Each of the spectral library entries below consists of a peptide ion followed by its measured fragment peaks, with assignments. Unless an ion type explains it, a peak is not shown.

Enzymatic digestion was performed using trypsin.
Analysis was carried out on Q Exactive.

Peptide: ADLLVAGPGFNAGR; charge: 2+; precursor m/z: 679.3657
112.09 2 immonium R-NH3
120.08 5 immonium F
127.09 2 int. GP-CO
143.12 2 int. VA-CO
155.08 3 int. GP
158.09 3 y1-NH3
159.08 3 a2
171.11 3 int. VA
175.12 7 y1
185.16 4 int. LV-CO
186.09 2 int. NA
187.07 8 b2
199.18 7 int. LL-CO
201.12 3 int. DL-CO
212.10 2 int. GPG
213.16 4 int. LV
227.18 8 int. LL
229.12 4 int. DL
272.16 7 a3
283.14 2 int. AGPG
300.16 57 b3
303.18 4 y3
342.20 4 int. DLL
359.68 2 y7++
385.24 8 a4
395.23 2 b4-H2O
400.19 2 y4-NH3
413.24 11 b4
416.19 2 int. PGFN
417.22 3 y4
487.23 2 int. PGFNA
512.31 2 b5
544.25 1 int. PGFNAG
621.31 4 y6
701.34 4 y7-NH3
718.37 30 y7
758.35 7 y8-NH3
775.39 71 y8
829.40 2 y9-NH3
846.42 100 y9
945.49 50 y10
1058.57 5 y11
Confidence: firm

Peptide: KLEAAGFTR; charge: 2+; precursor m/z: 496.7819
101.11 8 a1
102.06 4 immonium E
120.08 15 immonium F
158.09 6 y1-NH3
175.12 20 y1
214.19 2 a2
224.18 8 b2-H2O
225.16 5 b2-NH3
242.19 4 b2
243.13 6 int. LE
259.14 15 y2-NH3
276.14 2 int. AGF
276.17 3 y2
306.14 3 int. GFT
314.17 2 int. LEA
353.22 4 b3-H2O
406.21 3 y3-NH3
463.23 4 y4-NH3
480.26 13 y4
551.29 17 y5
622.33 47 y6
733.37 7 y7-H2O
751.37 100 y7
864.46 74 y8
Confidence: firm